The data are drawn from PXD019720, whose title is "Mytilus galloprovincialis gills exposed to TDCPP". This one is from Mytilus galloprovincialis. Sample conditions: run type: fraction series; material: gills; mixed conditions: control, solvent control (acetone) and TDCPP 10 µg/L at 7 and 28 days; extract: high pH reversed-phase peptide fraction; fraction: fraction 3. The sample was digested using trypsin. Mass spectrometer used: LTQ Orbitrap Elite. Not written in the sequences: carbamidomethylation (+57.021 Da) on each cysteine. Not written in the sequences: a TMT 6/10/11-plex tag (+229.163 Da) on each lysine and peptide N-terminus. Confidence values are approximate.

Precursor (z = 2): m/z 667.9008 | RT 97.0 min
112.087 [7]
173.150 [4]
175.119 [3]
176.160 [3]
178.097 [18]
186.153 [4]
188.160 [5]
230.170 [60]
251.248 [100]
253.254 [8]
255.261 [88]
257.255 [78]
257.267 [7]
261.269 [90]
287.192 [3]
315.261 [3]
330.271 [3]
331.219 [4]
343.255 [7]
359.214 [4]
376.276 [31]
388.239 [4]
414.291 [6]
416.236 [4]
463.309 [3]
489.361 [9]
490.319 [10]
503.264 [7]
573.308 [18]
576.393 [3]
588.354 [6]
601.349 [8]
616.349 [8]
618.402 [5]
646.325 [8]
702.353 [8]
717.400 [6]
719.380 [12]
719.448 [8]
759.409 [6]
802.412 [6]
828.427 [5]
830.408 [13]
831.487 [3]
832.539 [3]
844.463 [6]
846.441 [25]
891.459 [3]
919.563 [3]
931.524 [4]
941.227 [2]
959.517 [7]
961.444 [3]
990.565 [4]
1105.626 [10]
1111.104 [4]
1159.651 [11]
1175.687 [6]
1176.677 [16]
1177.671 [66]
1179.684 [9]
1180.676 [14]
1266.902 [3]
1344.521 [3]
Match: GESLTEIK
Confidence in the match: fairly confident
Calculated mass: 1333.7859 Da | Error: +0.9 ppm | Intensity explained: 22% | Bond coverage: 7 of 7 | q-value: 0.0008 | Taxon: Mytilus galloprovincialis | Precursor neutral mass: 1333.787 Da | Order not fixed by the main ion series: none
Annotated peaks:
112.087 [7] "?"
173.150 [4] "?"
175.119 [3] "?"
176.160 [3] "?"
178.097 [18] "?"
186.153 [4] "?"
188.160 [5] "?"
230.170 [60] "cleaved tag"
251.248 [100] "?"
253.254 [8] "?"
255.261 [88] "?"
257.255 [78] "?"
257.267 [7] "?"
261.269 [90] "?"
287.192 [3] "b(1)"
315.261 [3] "?"
330.271 [3] "?"
331.219 [4] "?"
343.255 [7] "?"
359.214 [4] "?"
376.276 [31] "y(1)"
388.239 [4] "a(2)"
414.291 [6] "?"
416.236 [4] "b(2)"
463.309 [3] "?"
489.361 [9] "y(2)"
490.319 [10] "?"
503.264 [7] "b(3)"
573.308 [18] "?"
576.393 [3] "?"
588.354 [6] "a(4)"
601.349 [8] "?"
616.349 [8] "b(4)"
618.402 [5] "y(3)"
646.325 [8] "?"
702.353 [8] "?"
717.400 [6] "b(5)"
719.380 [12] "?"
719.448 [8] "y(4)"
759.409 [6] "?"
802.412 [6] "?"
828.427 [5] "b(6)-18"
830.408 [13] "?"
831.487 [3] "?"
832.539 [3] "y(5)"
844.463 [6] "?"
846.441 [25] "b(6)"
891.459 [3] "?"
919.563 [3] "y(6)"
931.524 [4] "a(7)"
941.227 [2] "?"
959.517 [7] "b(7)"
961.444 [3] "?"
990.565 [4] "?"
1105.626 [10] "?"
1111.104 [4] "?"
1159.651 [11] "?"
1175.687 [6] "?"
1176.677 [16] "?"
1177.671 [66] "?"
1179.684 [9] "?"
1180.676 [14] "?"
1266.902 [3] "?"
1344.521 [3] "?"